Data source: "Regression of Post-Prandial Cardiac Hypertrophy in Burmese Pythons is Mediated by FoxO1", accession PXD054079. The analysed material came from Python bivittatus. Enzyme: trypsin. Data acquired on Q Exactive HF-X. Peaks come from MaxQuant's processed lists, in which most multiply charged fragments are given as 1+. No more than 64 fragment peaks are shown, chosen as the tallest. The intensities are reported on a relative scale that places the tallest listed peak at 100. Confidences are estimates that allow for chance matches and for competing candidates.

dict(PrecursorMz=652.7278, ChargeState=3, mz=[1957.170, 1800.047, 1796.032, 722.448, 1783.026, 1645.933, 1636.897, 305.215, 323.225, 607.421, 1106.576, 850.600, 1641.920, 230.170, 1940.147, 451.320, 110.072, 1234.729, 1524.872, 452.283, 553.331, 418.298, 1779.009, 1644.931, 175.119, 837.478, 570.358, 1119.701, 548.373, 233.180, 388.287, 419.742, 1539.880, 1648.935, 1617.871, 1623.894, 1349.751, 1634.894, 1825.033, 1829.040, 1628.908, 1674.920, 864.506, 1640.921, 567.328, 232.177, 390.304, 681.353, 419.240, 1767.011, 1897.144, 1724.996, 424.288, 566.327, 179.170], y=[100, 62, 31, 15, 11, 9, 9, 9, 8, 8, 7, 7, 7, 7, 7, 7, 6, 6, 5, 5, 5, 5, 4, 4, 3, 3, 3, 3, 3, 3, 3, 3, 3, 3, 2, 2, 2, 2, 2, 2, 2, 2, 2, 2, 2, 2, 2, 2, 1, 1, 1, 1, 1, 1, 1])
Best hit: (tmtpro)-IK(tmtpro)PGDDDRK(tmtpro) [confident, 99%]
Monoisotopic mass: 1955.1622 Da
Matched intensity: 18%
Identified fragments:
| m/z | ion |
|---|---|
| 305.215 | whole tag |
| 390.304 | a1 |
| 418.298 | b1 |
| 419.240 | y4^2 |
| 451.320 | y1 |
| 607.421 | y2 |
| 722.448 | y3 |
| 837.478 | y4 |
| 850.600 | b2 |
| 1106.576 | y7 |
| 1119.701 | b5 |
| 1234.729 | b6 |
| 1349.751 | b7 |